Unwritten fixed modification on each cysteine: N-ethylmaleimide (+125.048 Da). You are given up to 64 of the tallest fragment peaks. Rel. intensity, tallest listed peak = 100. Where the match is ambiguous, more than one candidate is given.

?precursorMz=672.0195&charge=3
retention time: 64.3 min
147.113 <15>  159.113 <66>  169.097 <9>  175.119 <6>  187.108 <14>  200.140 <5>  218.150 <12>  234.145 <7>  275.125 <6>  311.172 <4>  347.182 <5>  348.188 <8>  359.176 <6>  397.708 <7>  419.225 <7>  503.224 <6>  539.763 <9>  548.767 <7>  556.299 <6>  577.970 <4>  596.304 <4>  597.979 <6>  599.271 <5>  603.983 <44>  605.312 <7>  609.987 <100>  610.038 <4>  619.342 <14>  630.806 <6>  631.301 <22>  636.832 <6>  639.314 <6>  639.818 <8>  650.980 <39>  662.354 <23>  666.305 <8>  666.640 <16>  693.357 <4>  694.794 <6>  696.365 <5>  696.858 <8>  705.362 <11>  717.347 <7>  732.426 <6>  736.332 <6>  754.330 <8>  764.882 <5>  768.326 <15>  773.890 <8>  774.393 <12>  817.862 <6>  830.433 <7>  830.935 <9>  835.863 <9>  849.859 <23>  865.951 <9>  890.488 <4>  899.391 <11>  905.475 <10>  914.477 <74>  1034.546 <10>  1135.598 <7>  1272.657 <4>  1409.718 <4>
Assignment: SVPALHHHTGSGTISLANSK - 99%
Bond coverage: 15 of 19
Measured neutral mass: 2013.037 Da
Order not shown by the fragments: S1-V2, G10-S11, G12-T13, S15-L16
Marked peaks:
y1	147.113
a2	159.113
b2-H2O	169.097
b2	187.108
y2	234.145
y3	348.188
y4	419.225
int PALHH	556.299
y18+++	609.987
y6	619.342
y13++	636.832
int PALHHH	693.357
y14++	705.362
y7	732.426
y15-H2O++	764.882
y15++	773.890
y15++ iso1	774.393
y16++	830.433
y16++ iso1	830.935
y17++	865.951
y9	890.488
y18-H2O++	905.475
y18++	914.477
y11	1034.546
y12	1135.598
y13	1272.657
y14	1409.718

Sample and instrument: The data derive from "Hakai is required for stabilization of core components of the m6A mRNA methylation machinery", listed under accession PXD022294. Sampled organism(s): Drosophila melanogaster. Sample conditions: strain: S2R+; material: cells; genotype: control knockdown (lacZ dsRNA). Cleavage enzyme: trypsin. Fragmentation was carried out by HCD, with Q Exactive Plus as the instrument.